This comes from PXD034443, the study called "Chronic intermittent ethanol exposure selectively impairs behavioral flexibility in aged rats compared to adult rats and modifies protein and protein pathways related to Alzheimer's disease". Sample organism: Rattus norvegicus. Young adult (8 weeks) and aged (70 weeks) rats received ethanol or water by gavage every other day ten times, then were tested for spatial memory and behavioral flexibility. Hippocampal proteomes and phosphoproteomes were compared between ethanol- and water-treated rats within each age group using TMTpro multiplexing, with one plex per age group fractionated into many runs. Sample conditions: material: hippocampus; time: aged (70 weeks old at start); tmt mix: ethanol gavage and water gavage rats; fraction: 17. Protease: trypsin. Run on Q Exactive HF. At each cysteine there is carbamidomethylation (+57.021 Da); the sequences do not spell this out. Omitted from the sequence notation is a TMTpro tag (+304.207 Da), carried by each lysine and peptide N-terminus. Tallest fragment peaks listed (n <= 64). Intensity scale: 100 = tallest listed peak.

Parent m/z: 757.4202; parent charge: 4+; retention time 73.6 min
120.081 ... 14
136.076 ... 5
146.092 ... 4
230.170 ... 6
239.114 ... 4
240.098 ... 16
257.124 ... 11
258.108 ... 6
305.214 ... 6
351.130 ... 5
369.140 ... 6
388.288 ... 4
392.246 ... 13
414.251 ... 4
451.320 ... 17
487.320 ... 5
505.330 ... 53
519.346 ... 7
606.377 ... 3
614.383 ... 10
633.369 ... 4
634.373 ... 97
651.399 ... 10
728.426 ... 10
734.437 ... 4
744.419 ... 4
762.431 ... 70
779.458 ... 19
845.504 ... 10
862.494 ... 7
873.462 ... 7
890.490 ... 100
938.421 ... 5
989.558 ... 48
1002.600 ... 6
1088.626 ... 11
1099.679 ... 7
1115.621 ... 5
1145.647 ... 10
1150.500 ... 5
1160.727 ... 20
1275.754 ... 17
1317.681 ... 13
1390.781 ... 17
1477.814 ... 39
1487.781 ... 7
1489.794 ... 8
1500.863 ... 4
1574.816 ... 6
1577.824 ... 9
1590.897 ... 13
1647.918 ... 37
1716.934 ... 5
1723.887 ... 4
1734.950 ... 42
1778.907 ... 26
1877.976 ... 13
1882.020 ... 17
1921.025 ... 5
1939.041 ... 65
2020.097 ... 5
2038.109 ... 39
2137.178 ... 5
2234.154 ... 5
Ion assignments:
ion	m/z
y1+	451.32
y2+	614.38
y3+	728.43
y4+	1160.73
y5+	1275.75
y6+	1390.78
y7+	1477.81
y8+	1590.90
y9+	1647.92
y10+	1734.95
y11+	1882.02
y12+	1939.04
y13+	2038.11
y14+	2137.18
b1+	392.25
b2+	505.33
b3+	634.37
b4+	762.43
b5+	890.49
b6+	989.56
b7+	1088.63
b8+	1145.65
y10-H2O+	1716.93
y12-H2O+	1921.03
y13-H2O+	2020.10
b2-H2O+	487.32
b4-H2O+	744.42
b5-NH3+	873.46
a3+	606.38
a4+	734.44
a5+	862.49
internal-EQ-H2O	240.10
internal-QQ	257.12
internal-EQ	258.11
imm. F	120.08
imm. Y	136.08
tag ion	305.21
Hits:
1. SIEQQVVGFSGLSDDKNYK	99%
Modified residues: only the fixed ones
Calculated monoisotopic mass: 3025.6542 Da
Intensity explained: 81%
Bonds covered: 18 of 18
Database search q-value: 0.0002
Taxon: Rattus norvegicus
Measured neutral mass: 3025.652 Da